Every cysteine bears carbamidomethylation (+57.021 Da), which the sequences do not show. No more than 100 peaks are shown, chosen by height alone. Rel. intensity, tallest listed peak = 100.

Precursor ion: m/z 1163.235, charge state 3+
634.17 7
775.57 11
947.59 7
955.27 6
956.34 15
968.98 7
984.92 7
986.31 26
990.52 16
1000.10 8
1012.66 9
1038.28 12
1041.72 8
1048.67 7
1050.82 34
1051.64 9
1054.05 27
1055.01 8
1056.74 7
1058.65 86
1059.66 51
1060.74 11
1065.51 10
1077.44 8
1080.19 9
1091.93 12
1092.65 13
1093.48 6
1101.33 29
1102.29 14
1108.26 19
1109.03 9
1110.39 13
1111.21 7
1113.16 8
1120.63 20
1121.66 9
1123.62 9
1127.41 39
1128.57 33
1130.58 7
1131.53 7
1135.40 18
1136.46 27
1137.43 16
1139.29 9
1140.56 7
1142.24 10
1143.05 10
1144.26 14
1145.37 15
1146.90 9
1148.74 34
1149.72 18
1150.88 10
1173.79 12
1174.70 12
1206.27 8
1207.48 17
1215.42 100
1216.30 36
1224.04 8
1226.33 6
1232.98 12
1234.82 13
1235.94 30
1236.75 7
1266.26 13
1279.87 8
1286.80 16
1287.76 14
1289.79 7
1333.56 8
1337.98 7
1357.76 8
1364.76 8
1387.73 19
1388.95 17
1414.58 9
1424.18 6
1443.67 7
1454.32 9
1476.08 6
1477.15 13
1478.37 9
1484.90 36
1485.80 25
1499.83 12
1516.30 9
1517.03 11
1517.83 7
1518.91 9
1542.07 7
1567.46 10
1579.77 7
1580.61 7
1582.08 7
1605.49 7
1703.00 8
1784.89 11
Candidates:
1. YLELPPRPSPESSESDWETLDPSVLEDASLK selected as M+1 - 40%
Precursor neutral mass: 3486.683 Da (M+1 peak)
Peaks accounted for: 1215.42 is b21++, 1058.65 is y10, 1059.66 is y10 isotope, 1484.90 is y27++, 1050.82 is b18++, 1148.74 is b20-H2O++, 1101.33 is b19++, 986.31 is b17++, 1387.73 is y13 or y25++, 1286.80 is y12, 990.52 is y27+++, 1287.76 is y12 isotope, 1173.79 is y11, 1499.83 is y14-NH3, 1784.89 is b16, 1517.03 is y14, 775.57 is y7, 1206.27 is b21-H2O++, 1041.72 is b18-H2O++ or y10-NH3, 1279.87 is b11, 1703.00 is y15, 1517.83 is y14 isotope

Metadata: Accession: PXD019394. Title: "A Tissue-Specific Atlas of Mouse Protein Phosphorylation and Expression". Sample from Mus musculus. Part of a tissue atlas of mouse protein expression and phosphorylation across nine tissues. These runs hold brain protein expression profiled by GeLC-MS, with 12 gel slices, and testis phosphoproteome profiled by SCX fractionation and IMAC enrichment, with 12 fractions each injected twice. Experimental condition: run type: fraction series; material: brain; extract: whole proteome, in-gel tryptic digest; fraction: 6. The protein sample was treated with trypsin for digestion. Mass spectrometer: LTQ Orbitrap. Fragmentation method: CID. Fragment masses are of low resolution, good to about 0.5 m/z.